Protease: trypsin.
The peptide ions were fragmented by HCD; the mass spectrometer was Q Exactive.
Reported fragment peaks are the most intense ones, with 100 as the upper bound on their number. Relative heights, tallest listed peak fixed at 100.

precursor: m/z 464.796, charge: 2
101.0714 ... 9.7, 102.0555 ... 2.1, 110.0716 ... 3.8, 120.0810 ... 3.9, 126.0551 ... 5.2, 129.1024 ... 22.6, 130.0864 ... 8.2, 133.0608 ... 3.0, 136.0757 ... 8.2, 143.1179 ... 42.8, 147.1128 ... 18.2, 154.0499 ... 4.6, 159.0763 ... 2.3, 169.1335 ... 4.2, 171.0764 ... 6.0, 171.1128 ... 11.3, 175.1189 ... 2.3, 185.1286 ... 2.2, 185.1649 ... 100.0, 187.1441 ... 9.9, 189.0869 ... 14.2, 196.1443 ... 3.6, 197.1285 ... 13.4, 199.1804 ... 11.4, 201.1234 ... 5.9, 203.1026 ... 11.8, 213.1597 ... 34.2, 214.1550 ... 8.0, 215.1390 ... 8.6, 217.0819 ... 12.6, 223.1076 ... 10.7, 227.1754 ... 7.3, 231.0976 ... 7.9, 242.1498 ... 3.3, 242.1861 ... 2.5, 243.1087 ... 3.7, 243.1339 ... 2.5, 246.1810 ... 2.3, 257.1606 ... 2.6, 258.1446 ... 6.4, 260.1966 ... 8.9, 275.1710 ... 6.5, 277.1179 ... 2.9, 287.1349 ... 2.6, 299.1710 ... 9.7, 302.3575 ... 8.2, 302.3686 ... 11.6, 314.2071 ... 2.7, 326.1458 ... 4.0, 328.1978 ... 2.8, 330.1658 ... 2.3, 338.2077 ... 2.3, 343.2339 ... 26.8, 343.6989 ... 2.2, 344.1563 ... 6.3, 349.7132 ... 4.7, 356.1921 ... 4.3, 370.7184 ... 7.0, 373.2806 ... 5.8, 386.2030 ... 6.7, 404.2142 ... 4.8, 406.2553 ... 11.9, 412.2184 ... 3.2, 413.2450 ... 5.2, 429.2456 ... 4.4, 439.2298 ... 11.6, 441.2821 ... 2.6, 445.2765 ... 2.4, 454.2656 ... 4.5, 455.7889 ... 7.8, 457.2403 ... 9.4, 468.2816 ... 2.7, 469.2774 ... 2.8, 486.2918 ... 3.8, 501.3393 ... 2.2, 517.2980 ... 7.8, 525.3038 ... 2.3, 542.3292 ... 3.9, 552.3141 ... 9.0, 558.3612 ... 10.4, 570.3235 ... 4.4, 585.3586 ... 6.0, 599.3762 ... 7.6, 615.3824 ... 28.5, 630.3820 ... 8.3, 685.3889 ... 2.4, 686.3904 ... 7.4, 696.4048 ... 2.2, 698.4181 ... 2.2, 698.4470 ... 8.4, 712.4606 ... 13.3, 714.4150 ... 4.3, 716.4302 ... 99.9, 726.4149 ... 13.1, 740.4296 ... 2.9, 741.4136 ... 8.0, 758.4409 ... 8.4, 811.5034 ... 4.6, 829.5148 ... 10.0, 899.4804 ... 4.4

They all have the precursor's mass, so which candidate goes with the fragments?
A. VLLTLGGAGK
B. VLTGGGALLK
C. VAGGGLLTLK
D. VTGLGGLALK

Pick B, VLTGGGALLK. Matched ions (b and y): 5 for A, 10 for B, 4 for C and 7 for D.

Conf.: 0.99
Ions assigned:
- 129.10: y1-H2O
- 130.09: y1-NH3
- 147.11: y1
- 185.16: a2
- 213.16: b2
- 242.15: GAL internal
- 242.19: y2-H2O
- 243.11: GGGA internal
- 260.20: y2
- 299.17: GGAL internal
- 314.21: b3
- 349.71: y8-H2O++
- 373.28: y3
- 406.26: y9-H2O++
- 455.79: precursor-H2O++
- 501.34: y5
- 558.36: y6
- 615.38: y7
- 698.42: y8-H2O
- 716.43: y8
- 811.50: y9-H2O
- 829.51: y9